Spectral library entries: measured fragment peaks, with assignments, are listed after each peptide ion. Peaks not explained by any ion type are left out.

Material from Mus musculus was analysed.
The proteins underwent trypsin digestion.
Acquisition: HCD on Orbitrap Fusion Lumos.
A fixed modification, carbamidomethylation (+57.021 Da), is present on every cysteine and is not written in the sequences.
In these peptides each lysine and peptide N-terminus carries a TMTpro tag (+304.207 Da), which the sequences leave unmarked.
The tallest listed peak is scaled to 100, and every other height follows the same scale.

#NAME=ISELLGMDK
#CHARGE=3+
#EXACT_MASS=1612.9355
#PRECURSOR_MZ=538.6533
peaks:
102.055 ... 2 [E immonium];
104.053 ... 13 [M immonium];
161.074 ... 12 [int. GM-CO];
171.113 ... 2 [int. LG];
189.069 ... 5 [int. GM];
219.080 ... 2 [int. MD-CO];
247.075 ... 2 [int. MD];
304.096 ... 2 [int. GMD];
305.214 ... 10 [intact tag];
349.197 ... 3 [y3++];
390.304 ... 4 [a1];
418.299 ... 21 [b1];
451.320 ... 53 [y1];
487.320 ... 5 [b2-H2O];
505.331 ... 8 [b2];
548.336 ... 3 [y2-H2O];
566.347 ... 81 [y2];
606.379 ... 8 [a3];
616.363 ... 7 [b3-H2O];
634.374 ... 100 [b3];
697.388 ... 13 [y3];
719.464 ... 12 [a4];
729.448 ... 5 [b4-H2O];
736.400 ... 3 [y4-H2O];
747.458 ... 93 [b4];
754.410 ... 45 [y4];
832.546 ... 2 [a5];
860.542 ... 12 [b5];
867.495 ... 4 [y5];
917.565 ... 23 [b6]
Estimated probability: 0.99